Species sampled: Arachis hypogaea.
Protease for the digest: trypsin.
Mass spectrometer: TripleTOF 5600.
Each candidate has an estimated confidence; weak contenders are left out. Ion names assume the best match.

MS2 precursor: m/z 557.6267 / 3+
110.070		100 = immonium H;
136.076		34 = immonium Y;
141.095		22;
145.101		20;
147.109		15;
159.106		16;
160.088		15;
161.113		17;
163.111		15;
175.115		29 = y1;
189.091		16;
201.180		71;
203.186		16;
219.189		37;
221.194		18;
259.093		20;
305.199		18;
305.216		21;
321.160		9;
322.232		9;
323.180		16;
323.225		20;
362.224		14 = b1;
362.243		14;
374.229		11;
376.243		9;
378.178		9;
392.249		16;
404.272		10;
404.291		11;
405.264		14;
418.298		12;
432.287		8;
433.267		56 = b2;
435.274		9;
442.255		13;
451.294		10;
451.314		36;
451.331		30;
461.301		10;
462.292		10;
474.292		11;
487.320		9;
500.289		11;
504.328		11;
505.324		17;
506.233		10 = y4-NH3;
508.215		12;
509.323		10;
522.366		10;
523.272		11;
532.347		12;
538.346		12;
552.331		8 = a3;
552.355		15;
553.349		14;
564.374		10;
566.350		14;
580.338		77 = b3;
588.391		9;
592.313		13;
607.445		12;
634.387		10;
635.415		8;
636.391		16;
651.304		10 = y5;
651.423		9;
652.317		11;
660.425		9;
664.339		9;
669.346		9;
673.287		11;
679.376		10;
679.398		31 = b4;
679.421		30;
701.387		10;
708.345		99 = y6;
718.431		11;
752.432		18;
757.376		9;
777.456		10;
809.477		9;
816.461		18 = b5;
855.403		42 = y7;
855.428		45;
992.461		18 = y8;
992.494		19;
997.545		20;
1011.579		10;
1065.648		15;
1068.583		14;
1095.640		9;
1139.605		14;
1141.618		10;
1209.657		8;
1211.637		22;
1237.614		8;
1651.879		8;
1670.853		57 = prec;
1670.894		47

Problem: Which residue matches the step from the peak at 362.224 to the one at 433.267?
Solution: Gap of 71.043 observed, consistent with residue mass 71.037 for alanine (A).

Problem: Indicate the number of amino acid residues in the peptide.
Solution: 12 amino acid residues.

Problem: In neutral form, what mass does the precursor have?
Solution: 1669.858 Da. Working: subtract the proton mass 1.00728 from the m/z, then multiply by 3.

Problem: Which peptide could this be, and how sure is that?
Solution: [iTRAQ8plex]-GAFVHFGQGYQR
Confidence in the match: 0.99
Other contenders: none

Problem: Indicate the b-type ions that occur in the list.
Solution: b1, b2, b3, b4 and b5.

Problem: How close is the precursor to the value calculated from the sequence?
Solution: Compared with the calculated m/z (557.6283), the error amounts to -2.9 ppm.